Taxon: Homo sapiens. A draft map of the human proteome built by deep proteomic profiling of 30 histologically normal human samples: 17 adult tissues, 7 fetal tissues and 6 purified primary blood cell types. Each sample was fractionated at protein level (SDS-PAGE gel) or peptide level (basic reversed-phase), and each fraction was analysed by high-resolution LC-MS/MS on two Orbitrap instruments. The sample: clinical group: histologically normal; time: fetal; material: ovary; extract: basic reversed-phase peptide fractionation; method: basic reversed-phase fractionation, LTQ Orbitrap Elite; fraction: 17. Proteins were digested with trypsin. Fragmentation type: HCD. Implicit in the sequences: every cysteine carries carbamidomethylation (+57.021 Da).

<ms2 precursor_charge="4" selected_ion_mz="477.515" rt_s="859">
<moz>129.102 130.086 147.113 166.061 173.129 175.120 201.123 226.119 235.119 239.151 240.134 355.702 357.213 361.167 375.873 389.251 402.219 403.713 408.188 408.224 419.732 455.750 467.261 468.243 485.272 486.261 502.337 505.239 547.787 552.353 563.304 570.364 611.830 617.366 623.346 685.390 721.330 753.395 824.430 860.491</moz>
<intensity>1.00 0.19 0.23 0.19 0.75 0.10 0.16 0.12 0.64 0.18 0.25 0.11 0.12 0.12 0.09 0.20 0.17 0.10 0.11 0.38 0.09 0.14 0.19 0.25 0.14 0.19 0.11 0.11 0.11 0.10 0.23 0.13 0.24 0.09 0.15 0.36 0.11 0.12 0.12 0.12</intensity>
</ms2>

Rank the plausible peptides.
- SLQKLDPHQKDDINKK, confident, 99%

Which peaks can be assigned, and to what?
ion	m/z
y1-H2O	129.102
y1-NH3	130.086
y1	147.113
a2	173.129
b2	201.123
int. PH	235.119
int. KLD	357.213
y9³⁺	375.873
y3	389.251
y10³⁺	408.224
int. QKLD	485.272
y8-NH3²⁺	486.261
y4	502.337
b5-H2O	552.353
y9²⁺	563.304
b5	570.364
y10²⁺	611.830
y5	617.366
b6	685.390
int. PHQKDD	721.330
y7	860.491

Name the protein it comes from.
DnaJ homolog subfamily C member 2 (DNAJC2, Q99543), residues 505 to 520.

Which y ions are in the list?
y1, y3, y4, y5, y7, y9 and y10.

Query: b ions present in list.
b2, b5 and b6.